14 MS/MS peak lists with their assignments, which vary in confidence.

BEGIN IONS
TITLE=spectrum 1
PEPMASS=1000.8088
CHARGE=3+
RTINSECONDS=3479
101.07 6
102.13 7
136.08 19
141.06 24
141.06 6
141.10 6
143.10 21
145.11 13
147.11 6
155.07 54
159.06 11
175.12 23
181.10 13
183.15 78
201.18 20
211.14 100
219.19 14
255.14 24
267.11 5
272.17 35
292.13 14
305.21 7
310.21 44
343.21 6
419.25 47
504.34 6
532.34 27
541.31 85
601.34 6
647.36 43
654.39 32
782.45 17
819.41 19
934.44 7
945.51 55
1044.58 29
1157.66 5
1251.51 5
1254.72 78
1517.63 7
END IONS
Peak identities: y1 +R at 175.12 | y2 +P at 272.17 | y3 +A at 343.21 | y5 +PT at 541.31 | y6 +L at 654.39 | y7 +Q at 782.45 | y8 +Y at 945.51 | y9 +V at 1044.58 | y10 +L at 1157.66 | y11 +P at 1254.72 | b1 +[iTRAQ8plex]-N at 419.25 | b2 +L at 532.34 | b3 +D at 647.36 | b5 +GD at 819.41 | b6 +D at 934.44 | b9 +SDD at 1251.51 | y2-17 at 255.14 | a2 at 504.34 | int. LP-28 at 183.15 | int. LP at 211.14 | int. YQ at 292.13 | int. PLV at 310.21 | int. PLVYQ at 601.34 | imm(Q) at 101.07 | imm(Y) at 136.08
Sequence: [iTRAQ8plex]-NLDGDDSDDGS[Phospho]GTLPLVYQLPTAPR
Probability: 0.40
Alternatives: [iTRAQ8plex]-NLDGDDS[Phospho]DDGSGTLPLVYQLPTAPR - 0.30; [iTRAQ8plex]-NLDGDDSDDGSGT[Phospho]LPLVYQLPTAPR - 0.25
The site of the modification is ambiguous.
Protein match: Eukaryotic initiation factor 4B (eIF4B, Q7PLL3)

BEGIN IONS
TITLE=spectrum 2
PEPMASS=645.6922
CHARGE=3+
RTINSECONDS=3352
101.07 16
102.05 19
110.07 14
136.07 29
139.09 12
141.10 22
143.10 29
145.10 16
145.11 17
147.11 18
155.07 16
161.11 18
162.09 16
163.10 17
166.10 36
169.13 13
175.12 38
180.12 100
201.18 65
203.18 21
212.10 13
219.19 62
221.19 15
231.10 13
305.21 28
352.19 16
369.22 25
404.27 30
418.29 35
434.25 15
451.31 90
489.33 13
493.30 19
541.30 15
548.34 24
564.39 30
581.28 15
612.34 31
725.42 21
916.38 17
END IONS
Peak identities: y1 +R at 175.12 | y3 +PP at 369.22 | y5 +TA at 541.30 | y6 +A at 612.34 | y7 +L at 725.42 | b1 +[iTRAQ8plex]-I at 418.29 | b2 +A at 489.33 | y3-17 at 352.19 | whole tag at 305.21
Sequence: [iTRAQ8plex]-IATGSLS[Phospho]PVLATAPPR
Probability: 0.60
Alternatives: [iTRAQ8plex]-IATGS[Phospho]LSPVLATAPPR - 0.15; [iTRAQ8plex]-IAT[Phospho]GSLSPVLATAPPR - 0.15
The site of the modification is ambiguous.
Protein match: Kinesin-like protein Klp59C (Klp59C, Q9W1U4)

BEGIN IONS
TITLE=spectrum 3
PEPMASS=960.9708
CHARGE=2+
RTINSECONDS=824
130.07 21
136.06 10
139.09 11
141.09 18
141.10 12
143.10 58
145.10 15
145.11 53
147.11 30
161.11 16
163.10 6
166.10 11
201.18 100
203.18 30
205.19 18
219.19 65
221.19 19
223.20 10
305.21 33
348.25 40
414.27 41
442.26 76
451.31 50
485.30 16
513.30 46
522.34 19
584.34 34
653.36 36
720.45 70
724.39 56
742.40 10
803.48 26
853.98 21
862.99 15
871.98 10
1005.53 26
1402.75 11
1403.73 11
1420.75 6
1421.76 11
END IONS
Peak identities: y1 +K[iTRAQ8plex] at 451.31 | y2 +A at 522.34 | y4 +PT at 720.45 | b1 +[iTRAQ8plex]-H at 442.26 | b2 +A at 513.30 | b3 +A at 584.34 | b5 +SA at 742.40 | y5-98 at 803.48 | b4-18 at 653.36 | b5-18 at 724.39 | a1 at 414.27 | a2 at 485.30 | whole tag at 305.21
Sequence: [iTRAQ8plex]-HAASAPT[Phospho]T[Phospho]PTAK[iTRAQ8plex]
Probability: 0.85
Alternatives: [iTRAQ8plex]-HAAS[Phospho]APTT[Phospho]PTAK[iTRAQ8plex] - 0.10
The site of the modification is ambiguous.
Formula: C63[13C]14H131N21[15N]2O29P2; Protein match: Ciz1 zinc finger protein, isoform A (Ciz1, Q9VT61)

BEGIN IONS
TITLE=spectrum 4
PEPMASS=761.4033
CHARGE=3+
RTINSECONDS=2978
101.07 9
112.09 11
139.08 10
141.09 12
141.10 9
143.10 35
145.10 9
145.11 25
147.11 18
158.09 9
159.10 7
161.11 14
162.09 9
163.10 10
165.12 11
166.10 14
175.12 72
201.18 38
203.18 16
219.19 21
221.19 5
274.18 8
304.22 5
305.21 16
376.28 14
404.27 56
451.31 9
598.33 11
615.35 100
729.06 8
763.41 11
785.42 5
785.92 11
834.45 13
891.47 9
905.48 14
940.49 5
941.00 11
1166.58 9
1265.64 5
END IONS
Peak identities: y1 +R at 175.12 | y2 +V at 274.18 | y5 +PPF at 615.35 | b1 +[iTRAQ8plex]-V at 404.27 | b6 at 763.41 | b7 +A at 834.45 | b8 +A at 905.48 | y1-17 at 158.09 | y5-17 at 598.33 | b15-98(2+) at 785.42 | a1 at 376.28 | imm(R-17) at 112.09 | whole tag at 305.21
Sequence: [iTRAQ8plex]-VSGGTGAAPTAGRLS[Phospho]PPFVR
Probability: 0.85
Alternatives: [iTRAQ8plex]-VSGGTGAAPT[Phospho]AGRLSPPFVR - 0.05
The site of the modification is ambiguous.
Formula: C90[13C]7H161N29[15N]O31P

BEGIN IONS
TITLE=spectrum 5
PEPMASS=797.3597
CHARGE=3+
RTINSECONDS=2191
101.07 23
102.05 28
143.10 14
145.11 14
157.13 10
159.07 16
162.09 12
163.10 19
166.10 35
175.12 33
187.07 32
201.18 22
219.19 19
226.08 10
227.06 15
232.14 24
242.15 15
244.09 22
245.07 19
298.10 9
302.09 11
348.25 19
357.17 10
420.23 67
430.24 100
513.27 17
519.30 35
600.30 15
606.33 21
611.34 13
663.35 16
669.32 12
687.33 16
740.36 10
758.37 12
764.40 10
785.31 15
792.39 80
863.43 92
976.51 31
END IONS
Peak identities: y1 +R at 175.12 | y2 +G at 232.14 | y4 +PT at 430.24 | y7 +SST[Phospho] at 785.31 | b1 +[iTRAQ8plex]-D at 420.23 | b2 +V at 519.30 | b3 +S at 606.33 | b4 +G at 663.35 | b5 +E at 792.39 | b6 +A at 863.43 | b7 +L at 976.51 | y5-98 at 513.27 | y6-98 at 600.30 | y7-98 at 687.33 | y8-98 at 758.37 | a5 at 764.40 | int. AS at 159.07 | int. GE at 187.07 | int. DE-18 at 227.06 | int. LQ at 242.15 | int. QD at 244.09 | int. DE at 245.07 | int. DAD at 302.09 | int. LQD at 357.17 | imm(Q) at 101.07 | imm(E) at 102.05
Sequence: [iTRAQ8plex]-DVSGEALQDADEASST[Phospho]PTGR
Probability: 0.95
Alternatives: none found
Formula: C86[13C]7H153N27[15N]O43P; Protein match: Cytokine-like nuclear factor N-PAC (Ndf, Q8T079)

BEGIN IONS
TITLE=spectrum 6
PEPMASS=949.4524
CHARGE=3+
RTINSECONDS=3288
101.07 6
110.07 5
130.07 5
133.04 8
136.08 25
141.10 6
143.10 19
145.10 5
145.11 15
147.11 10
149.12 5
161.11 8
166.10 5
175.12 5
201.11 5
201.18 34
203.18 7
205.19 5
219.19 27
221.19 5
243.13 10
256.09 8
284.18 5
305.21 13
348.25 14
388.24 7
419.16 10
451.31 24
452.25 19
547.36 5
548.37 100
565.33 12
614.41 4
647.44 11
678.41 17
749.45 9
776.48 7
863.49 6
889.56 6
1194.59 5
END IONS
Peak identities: y1 +K[iTRAQ8plex] at 451.31 | y2 +P at 548.37 | y3 +V at 647.44 | y4 +E at 776.48 | y5 +L at 889.56 | b1 +[iTRAQ8plex]-M[Oxidation] at 452.25 | b2 +L at 565.33 | b3 +L at 678.41 | b4 +A at 749.45 | b5 +N at 863.49 | b8 +DTD at 1194.59 | b3-64 at 614.41 | int. EL at 243.13 | imm(C(cam)) at 133.04 | imm(Y) at 136.08 | whole tag at 305.21
Sequence: [iTRAQ8plex]-M[Oxidation]LLANDTDSC[Carbamidomethyl]YS[Phospho]GELEVPK[iTRAQ8plex]
Probability: 0.35
Alternatives: [iTRAQ8plex]-M[Oxidation]LLANDTDSC[Carbamidomethyl]Y[Phospho]SGELEVPK[iTRAQ8plex] - 0.35; [iTRAQ8plex]-M[Oxidation]LLANDTDS[Phospho]C[Carbamidomethyl]YSGELEVPK[iTRAQ8plex] - 0.25
The site of the modification is ambiguous.
Protein match: Uncharacterized protein, isoform B (Dmel\CG8136, Q9VHM8)

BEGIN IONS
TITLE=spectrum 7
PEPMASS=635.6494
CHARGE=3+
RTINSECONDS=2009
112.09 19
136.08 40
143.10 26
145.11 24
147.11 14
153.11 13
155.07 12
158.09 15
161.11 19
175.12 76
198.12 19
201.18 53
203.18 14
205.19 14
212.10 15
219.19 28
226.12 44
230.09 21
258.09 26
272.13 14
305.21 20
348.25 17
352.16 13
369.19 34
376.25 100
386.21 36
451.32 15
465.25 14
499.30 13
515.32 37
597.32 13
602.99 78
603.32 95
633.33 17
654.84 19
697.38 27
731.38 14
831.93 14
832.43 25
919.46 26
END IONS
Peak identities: y1 +R at 175.12 | y3 +PN at 386.21 | y4 +L at 499.30 | b1 +[iTRAQ8plex]-A at 376.25 | y1-17 at 158.09 | y2-17 at 272.13 | y3-17 at 369.19 | y6-98 at 731.38 | y7-98 at 832.43 | y8-98 at 919.46 | b2-17 at 515.32 | b9-98(2+) at 654.84 | a1 at 348.25 | prec-98(3+) at 602.99 | int. PN at 212.10 | int. PC[Carbamidomethyl]-28 at 230.09 | int. PC[Carbamidomethyl] at 258.09 | imm(R-17) at 112.09 | imm(Y) at 136.08 | whole tag at 305.21 | prec-98(3+) 13C at 603.32
Sequence: [iTRAQ8plex]-ARPC[Carbamidomethyl]VSTYS[Phospho]LPNR
Probability: 0.95
Alternatives: none found
Formula: C71[13C]7H130N24[15N]O26PS; Protein match: Salto, isoform A (salto, A1Z8W1)

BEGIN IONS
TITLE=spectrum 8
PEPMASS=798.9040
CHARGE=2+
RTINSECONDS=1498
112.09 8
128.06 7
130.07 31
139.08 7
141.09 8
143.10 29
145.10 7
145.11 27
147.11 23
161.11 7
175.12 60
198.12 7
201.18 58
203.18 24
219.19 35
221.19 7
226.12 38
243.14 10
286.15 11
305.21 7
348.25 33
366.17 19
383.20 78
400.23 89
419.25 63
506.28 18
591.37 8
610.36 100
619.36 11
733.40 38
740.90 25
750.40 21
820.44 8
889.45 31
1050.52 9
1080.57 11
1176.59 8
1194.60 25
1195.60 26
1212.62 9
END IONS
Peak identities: y1 +R at 175.12 | y3 +PQ at 400.23 | y5 +PL at 610.36 | b1 +[iTRAQ8plex]-N at 419.25 | b2 +S at 506.28 | b4 +LN at 733.40 | b5 +S at 820.44 | y2-17 at 286.15 | y3-17 at 383.20 | y10-98 at 1080.57 | b6-98 at 889.45 | a3 at 591.37 | int. PQ-28 at 198.12 | int. PQ at 226.12 | imm(R-17) at 112.09
Sequence: [iTRAQ8plex]-NSLNSS[Phospho]PLPQR
Probability: 0.99
Alternatives: none found
Formula: C57[13C]7H110N20[15N]O24P; Protein match: Protein no-on-transient A (nonA-l, Q7JPC7)

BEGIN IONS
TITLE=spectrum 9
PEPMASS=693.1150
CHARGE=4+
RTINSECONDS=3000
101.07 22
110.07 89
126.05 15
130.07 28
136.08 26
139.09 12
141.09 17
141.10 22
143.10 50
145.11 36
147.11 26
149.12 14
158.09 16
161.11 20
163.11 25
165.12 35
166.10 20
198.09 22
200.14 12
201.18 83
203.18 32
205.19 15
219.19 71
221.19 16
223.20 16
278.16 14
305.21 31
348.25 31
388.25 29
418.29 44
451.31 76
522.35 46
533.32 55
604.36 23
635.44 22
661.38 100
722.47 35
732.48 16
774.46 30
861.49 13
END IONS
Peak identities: y1 +K[iTRAQ8plex] at 451.31 | y2 +A at 522.35 | y3 +I at 635.44 | y4 +S at 722.47 | b1 +[iTRAQ8plex]-I at 418.29 | b2 +D at 533.32 | b3 +A at 604.36 | b4 +G at 661.38 | b5 +L at 774.46 | b6 +S at 861.49 | imm(Q) at 101.07 | imm(H) at 110.07 | whole tag at 305.21
Sequence: [iTRAQ8plex]-IDAGLSAS[Phospho]QQNLVDNHSIAK[iTRAQ8plex]
Probability: 0.85
Alternatives: [iTRAQ8plex]-IDAGLS[Phospho]ASQQNLVDNHSIAK[iTRAQ8plex] - 0.10
The site of the modification is ambiguous.
Formula: C101[13C]14H194N33[15N]2O41P; Protein match: Spectrin alpha chain (alpha-Spec, P13395)

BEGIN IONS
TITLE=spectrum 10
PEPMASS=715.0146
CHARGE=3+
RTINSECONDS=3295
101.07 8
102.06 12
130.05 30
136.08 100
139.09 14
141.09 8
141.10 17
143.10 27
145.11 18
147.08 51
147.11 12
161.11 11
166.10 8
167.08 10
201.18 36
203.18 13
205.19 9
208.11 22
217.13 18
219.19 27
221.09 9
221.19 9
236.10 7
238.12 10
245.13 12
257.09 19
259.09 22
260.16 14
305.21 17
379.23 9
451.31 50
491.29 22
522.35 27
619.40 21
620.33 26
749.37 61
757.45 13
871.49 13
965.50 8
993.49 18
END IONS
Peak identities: y1 +K[iTRAQ8plex] at 451.31 | y2 +A at 522.35 | y3 +P at 619.40 | b1 +[iTRAQ8plex]-W at 491.29 | b2 +E at 620.33 | b3 +E at 749.37 | b5 +PF at 993.49 | a5 at 965.50 | imm(E) at 102.06 | imm(Y) at 136.08 | whole tag at 305.21
Sequence: [iTRAQ8plex]-WEEPFYGGSS[Phospho]PAK[iTRAQ8plex]
Probability: 0.75
Alternatives: [iTRAQ8plex]-WEEPFYGGS[Phospho]SPAK[iTRAQ8plex] - 0.15; [iTRAQ8plex]-WEEPFY[Phospho]GGSSPAK[iTRAQ8plex] - 0.05
The site of the modification is ambiguous.
Protein match: Cold shock domain-containing protein CG9705 (CG9705, Q9VVA0)

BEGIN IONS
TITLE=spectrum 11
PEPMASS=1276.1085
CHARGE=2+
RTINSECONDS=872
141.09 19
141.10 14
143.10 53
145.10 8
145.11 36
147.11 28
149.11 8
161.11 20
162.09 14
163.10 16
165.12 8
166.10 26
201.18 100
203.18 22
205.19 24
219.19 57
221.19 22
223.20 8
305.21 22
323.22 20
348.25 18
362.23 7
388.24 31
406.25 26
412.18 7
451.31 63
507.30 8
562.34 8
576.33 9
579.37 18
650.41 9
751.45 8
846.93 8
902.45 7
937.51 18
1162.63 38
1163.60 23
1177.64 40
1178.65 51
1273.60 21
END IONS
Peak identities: y1 +K[iTRAQ8plex] at 451.31 | y2 +Q at 579.37 | y3 +A at 650.41 | y4 +T at 751.45 | y6 +GE at 937.51 | y8 +PQ at 1162.63 | b1 +[iTRAQ8plex]-T at 406.25 | b2 +T at 507.30 | y2-17 at 562.34 | b3-98 at 576.33 | int. PQGE at 412.18 | whole tag at 305.21
Sequence: [iTRAQ8plex]-TTS[Phospho]QTDNEQPQGETAQK[iTRAQ8plex]
Probability: 0.75
Alternatives: [iTRAQ8plex]-TTSQT[Phospho]DNEQPQGETAQK[iTRAQ8plex] - 0.20
The site of the modification is ambiguous.
Protein match: LD30155p (lost, Q9VN21)

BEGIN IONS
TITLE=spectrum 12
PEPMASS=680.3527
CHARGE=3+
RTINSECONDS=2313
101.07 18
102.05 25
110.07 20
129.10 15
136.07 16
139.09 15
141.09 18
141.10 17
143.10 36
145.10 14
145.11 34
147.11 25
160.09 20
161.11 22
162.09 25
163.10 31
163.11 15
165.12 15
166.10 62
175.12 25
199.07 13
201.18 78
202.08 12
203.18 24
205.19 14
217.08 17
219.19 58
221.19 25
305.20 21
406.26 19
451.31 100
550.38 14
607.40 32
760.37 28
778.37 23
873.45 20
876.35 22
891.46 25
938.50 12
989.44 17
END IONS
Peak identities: y1 +K[iTRAQ8plex] at 451.31 | y2 +V at 550.38 | y3 +G at 607.40 | b1 +[iTRAQ8plex]-T at 406.26 | b5 at 876.35 | b6 +L at 989.44 | b5-98 at 778.37 | b6-98 at 891.46 | imm(E) at 102.05
Sequence: [iTRAQ8plex]-TSS[Phospho]TDLINSEGVK[iTRAQ8plex]
Probability: 0.40
Alternatives: [iTRAQ8plex]-TS[Phospho]STDLINSEGVK[iTRAQ8plex] - 0.35; [iTRAQ8plex]-TSST[Phospho]DLINSEGVK[iTRAQ8plex] - 0.20
The site of the modification is ambiguous.
Protein match: Dynein axonemal assembly factor 1 homolog (dtr, Q8INT5)

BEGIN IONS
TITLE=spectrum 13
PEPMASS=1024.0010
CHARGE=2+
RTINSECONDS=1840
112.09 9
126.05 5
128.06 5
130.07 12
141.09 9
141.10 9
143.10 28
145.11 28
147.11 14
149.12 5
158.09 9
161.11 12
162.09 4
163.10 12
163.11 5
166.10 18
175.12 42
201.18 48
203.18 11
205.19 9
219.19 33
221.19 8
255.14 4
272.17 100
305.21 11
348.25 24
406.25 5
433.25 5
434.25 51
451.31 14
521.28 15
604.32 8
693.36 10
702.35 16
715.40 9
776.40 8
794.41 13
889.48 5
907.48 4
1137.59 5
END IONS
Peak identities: y1 +R at 175.12 | y2 +P at 272.17 | b1 +[iTRAQ8plex]-E at 434.25 | b2 +S at 521.28 | b4 +TA at 693.36 | b5 +T at 794.41 | y1-17 at 158.09 | y2-17 at 255.14 | b3-18 at 604.32 | b5-18 at 776.40 | b6-18 at 889.48 | a1 at 406.25 | imm(R-17) at 112.09
Sequence: [iTRAQ8plex]-ESTATIQTSGLQSS[Phospho]PR
Probability: 0.70
Alternatives: [iTRAQ8plex]-ESTATIQTSGLQS[Phospho]SPR - 0.05; [iTRAQ8plex]-ESTATIQTS[Phospho]GLQSSPR - 0.05; [iTRAQ8plex]-ESTATIQT[Phospho]SGLQSSPR - 0.05
The site of the modification is ambiguous.

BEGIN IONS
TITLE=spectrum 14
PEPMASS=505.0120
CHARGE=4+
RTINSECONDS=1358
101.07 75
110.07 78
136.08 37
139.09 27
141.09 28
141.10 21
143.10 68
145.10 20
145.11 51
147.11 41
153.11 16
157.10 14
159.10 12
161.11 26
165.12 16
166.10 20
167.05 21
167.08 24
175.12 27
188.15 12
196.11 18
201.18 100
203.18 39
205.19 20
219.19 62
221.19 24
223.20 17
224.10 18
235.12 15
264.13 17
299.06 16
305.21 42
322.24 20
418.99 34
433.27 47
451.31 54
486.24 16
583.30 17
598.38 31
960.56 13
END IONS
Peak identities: y1 +K[iTRAQ8plex] at 451.31 | y2 +F at 598.38 | y5 +PHQ at 960.56 | b1 +[iTRAQ8plex]-Q at 433.27 | imm(Q) at 101.07 | imm(H) at 110.07
Sequence: [iTRAQ8plex]-QTGTTS[Phospho]PPHQFK[iTRAQ8plex]
Probability: 0.55
Alternatives: [iTRAQ8plex]-QT[Phospho]GTTSPPHQFK[iTRAQ8plex] - 0.10; [iTRAQ8plex]-QTGTT[Phospho]SPPHQFK[iTRAQ8plex] - 0.10; [iTRAQ8plex]-QTGT[Phospho]TSPPHQFK[iTRAQ8plex] - 0.10
The site of the modification is ambiguous.
Protein match: Protein purity of essence (poe, Q9VLT5)

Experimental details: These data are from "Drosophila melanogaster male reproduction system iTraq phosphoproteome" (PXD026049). The biological material was derived from Drosophila melanogaster. Proteins were digested with trypsin. Run on Q Exactive HF, fragmented with HCD.